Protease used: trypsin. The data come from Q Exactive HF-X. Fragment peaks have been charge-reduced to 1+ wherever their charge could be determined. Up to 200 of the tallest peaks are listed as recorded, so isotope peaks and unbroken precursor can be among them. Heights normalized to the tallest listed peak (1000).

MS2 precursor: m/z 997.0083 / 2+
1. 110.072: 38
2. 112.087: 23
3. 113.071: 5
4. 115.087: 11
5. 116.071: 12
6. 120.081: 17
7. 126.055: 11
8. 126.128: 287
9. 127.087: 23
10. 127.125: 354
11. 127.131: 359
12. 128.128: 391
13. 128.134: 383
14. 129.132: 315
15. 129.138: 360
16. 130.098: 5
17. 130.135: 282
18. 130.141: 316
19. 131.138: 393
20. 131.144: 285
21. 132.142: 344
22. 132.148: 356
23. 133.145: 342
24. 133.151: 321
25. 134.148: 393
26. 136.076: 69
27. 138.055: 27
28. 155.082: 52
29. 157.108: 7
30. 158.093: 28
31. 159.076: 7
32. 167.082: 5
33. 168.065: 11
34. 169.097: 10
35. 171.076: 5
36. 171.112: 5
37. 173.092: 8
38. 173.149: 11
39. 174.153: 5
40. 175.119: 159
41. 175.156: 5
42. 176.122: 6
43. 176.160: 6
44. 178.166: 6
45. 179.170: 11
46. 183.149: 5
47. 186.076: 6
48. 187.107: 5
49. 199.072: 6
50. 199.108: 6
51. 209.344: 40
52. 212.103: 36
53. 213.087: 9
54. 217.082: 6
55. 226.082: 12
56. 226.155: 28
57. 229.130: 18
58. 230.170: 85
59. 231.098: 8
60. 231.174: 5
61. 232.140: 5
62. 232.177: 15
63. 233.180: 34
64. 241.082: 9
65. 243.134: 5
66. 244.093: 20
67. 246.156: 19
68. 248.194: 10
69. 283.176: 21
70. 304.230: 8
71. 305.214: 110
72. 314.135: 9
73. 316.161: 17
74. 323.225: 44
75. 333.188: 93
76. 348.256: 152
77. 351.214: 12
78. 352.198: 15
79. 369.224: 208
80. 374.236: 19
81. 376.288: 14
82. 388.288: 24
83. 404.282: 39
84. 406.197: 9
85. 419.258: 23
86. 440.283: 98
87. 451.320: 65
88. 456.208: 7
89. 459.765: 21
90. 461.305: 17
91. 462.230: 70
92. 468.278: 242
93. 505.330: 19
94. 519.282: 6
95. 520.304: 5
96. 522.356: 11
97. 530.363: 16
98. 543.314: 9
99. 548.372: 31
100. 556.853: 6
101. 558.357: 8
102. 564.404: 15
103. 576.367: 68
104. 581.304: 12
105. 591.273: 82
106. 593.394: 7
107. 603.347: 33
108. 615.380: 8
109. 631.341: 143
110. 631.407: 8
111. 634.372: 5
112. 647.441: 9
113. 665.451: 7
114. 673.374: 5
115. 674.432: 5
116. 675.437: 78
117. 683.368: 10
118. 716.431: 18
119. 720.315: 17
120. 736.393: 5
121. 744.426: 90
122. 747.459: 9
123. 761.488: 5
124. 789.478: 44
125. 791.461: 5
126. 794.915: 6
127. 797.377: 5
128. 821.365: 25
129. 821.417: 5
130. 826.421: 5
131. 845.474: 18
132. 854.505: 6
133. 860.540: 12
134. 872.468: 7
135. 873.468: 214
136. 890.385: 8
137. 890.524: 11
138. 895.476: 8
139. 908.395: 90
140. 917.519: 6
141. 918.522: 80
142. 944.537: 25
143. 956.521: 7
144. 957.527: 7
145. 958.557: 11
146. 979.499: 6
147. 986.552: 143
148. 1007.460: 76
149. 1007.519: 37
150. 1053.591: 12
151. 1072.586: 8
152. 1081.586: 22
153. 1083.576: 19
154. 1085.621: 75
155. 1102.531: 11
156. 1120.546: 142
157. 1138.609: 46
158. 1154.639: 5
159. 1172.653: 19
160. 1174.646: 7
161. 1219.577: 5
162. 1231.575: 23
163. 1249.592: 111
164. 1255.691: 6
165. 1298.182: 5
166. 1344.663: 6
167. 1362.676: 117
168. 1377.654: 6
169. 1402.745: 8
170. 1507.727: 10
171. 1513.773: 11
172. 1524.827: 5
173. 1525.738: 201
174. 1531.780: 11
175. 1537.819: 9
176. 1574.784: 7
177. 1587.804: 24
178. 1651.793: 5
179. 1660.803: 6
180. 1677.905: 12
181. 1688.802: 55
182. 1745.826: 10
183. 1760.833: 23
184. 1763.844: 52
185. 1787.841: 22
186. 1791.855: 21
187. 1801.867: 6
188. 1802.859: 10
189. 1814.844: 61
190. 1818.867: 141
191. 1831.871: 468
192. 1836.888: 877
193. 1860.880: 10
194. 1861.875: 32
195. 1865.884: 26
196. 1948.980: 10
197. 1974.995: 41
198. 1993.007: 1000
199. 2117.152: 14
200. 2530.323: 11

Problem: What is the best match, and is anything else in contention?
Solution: [TMTpro]-YYLEIVSTEEESAR
Match confidence: confident
Alternatives: none close

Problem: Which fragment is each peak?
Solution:
112.09  imm(R-NH3)
126.13  reporter ion
127.13  reporter ion
127.13  reporter ion
128.13  reporter ion
128.13  reporter ion
129.13  reporter ion
129.14  reporter ion
130.14  reporter ion
130.14  reporter ion
131.14  reporter ion
131.14  reporter ion
132.14  reporter ion
132.15  reporter ion
133.15  reporter ion
133.15  reporter ion
134.15  reporter ion
136.08  imm(Y)
157.11  y1-H2O
158.09  y1-NH3
175.12  y1
176.12  y1 M+1
229.13  y2-NH3
246.16  y2
305.21  whole tag
316.16  y3-NH3
333.19  y3
406.20  internal-YLE
440.28  a1
462.23  y4
468.28  b1
519.28  internal-YLEI
591.27  y5
603.35  a2
631.34  b2
716.43  a3
720.32  y6
744.43  b3
821.37  y7
845.47  a4
873.47  b4
890.39  y8-H2O
908.40  y8
958.56  a5
986.55  b5
1007.46  y9
1085.62  b6
1102.53  y10-H2O
1120.55  y10
1154.64  b7-H2O
1172.65  b7
1231.58  y11-H2O
1249.59  y11
1255.69  b8-H2O
1344.66  y12-H2O
1362.68  y12
1402.75  b9
1507.73  y13-H2O
1513.77  b10-H2O
1525.74  y13
1531.78  b10
1993.01  prec